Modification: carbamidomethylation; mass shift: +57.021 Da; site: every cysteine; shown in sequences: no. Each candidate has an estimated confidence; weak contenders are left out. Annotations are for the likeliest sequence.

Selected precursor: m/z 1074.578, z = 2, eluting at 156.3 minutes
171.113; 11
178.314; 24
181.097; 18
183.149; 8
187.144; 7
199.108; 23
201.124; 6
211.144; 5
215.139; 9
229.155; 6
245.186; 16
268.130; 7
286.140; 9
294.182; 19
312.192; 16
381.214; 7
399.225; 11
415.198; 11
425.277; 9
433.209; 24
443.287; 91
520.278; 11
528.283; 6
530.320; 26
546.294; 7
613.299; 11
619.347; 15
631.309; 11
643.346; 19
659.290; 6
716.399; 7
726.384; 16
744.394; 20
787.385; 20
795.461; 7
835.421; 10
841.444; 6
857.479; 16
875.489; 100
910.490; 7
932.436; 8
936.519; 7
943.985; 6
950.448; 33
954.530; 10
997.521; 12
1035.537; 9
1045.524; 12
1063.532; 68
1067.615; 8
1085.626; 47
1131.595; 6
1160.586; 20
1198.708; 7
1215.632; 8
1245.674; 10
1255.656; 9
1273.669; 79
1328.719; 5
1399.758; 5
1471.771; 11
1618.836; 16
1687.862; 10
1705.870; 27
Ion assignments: 245.186 [y2], 443.287 [y4], 530.320 [y5], 875.489 [y8], 1085.626 [y10], 1198.708 [y11], 520.278 [b4], 619.347 [b5], 835.421 [b7], 950.448 [b8], 1063.532 [b9], 1160.586 [b10], 1273.669 [b11], 1471.771 [b13], 1618.836 [b14], 1705.870 [b15], 425.277 [y4-H2O], 857.479 [y8-H2O], 1067.615 [y10-H2O], 932.436 [b8-H2O], 1045.524 [b9-H2O], 1255.656 [b11-H2O], 1687.862 [b15-H2O], 943.985 [b17-NH3^2], 1035.537 [a9], 1245.674 [a11], 171.113 [int. PT-CO], 181.097 [int. PT-H2O], 183.149 [int. LP-CO], 187.144 [int. TL-CO], 199.108 [int. PT], 211.144 [int. LP], 215.139 [int. TL], 268.130 [int. SPT-H2O], 286.140 [int. SPT], 294.182 [int. LPT-H2O], 312.192 [int. LPT], 399.225 [int. SPTL], 433.209 [int. PTFS], 631.309 [int. PTFSPT], 643.346 [int. PLPTFS]
Rank 1: IYKN(+0.98)VSEDLPLPTFSPTLL
Chance of being right: 0.95
Modified residues: deamidation on N4; Matched intensity: 80%; Backbone bonds with an ion: 11 of 18; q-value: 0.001; Protein match: Cholesteryl ester transfer protein (CETP, P11597); Protein positions: 254-272

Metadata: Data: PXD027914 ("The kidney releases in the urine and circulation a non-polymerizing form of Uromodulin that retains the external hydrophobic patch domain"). The sample analysed here came from Homo sapiens. Conditions of this sample: method: Orbitrap Fusion Lumos, chymotrypsin digest, EThcD. Protease: chymotrypsin. Precursors were fragmented using HCD.